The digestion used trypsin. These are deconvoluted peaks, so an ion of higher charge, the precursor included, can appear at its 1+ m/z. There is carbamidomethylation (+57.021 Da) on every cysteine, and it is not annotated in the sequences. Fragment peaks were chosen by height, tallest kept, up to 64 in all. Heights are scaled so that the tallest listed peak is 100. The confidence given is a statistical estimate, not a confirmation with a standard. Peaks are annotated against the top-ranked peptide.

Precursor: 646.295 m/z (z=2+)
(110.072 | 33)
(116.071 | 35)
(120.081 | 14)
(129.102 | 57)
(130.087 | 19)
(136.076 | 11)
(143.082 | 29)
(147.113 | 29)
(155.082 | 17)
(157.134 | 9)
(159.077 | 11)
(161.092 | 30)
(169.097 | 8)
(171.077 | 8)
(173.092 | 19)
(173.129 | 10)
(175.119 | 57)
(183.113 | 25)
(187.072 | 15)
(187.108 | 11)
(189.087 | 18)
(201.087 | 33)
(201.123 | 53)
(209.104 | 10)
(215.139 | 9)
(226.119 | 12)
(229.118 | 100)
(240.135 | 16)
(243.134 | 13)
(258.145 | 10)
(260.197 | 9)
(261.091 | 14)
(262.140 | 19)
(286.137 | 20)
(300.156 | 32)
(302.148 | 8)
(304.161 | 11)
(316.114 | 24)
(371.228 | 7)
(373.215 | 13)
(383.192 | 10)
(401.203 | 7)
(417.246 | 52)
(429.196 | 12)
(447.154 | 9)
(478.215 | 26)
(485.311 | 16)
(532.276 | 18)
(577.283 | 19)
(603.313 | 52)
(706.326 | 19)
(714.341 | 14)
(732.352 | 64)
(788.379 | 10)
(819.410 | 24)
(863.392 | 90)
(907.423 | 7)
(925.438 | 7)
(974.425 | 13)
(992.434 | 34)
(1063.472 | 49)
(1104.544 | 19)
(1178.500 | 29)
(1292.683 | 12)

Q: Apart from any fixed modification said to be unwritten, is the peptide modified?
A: None to report.

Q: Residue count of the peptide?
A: Number of residues: 11.

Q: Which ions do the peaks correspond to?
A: internal-DA-CO 159.077, internal-AE-CO 173.092, y1 175.119, internal-DA 187.072, internal-AE 201.087, a2 201.123, internal-IE-CO 215.139, b2 229.118, internal-IE 243.134, internal-EM 261.091, b3 300.156, y2 304.161, internal-DAE 316.114, a4 401.203, y3 417.246, b4 429.196, internal-DAEM 447.154, y4 532.276, y5 603.313, y6-H2O 714.341, y6 732.352, y7 863.392, y8-H2O 974.425, y8 992.434, y9 1063.472, y10 1178.500

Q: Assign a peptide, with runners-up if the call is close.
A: LDAEMEADIER
Certainty: high

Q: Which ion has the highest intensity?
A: The ion at m/z 229.118 is b2, corresponding to the first 2 residues (LD), charge 1+.

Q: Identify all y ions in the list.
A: y1, y2, y3, y4, y5, y6, y7, y8, y9 and y10.

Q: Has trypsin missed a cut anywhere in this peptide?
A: Missed sites: 0.

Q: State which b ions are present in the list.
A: b2, b3 and b4.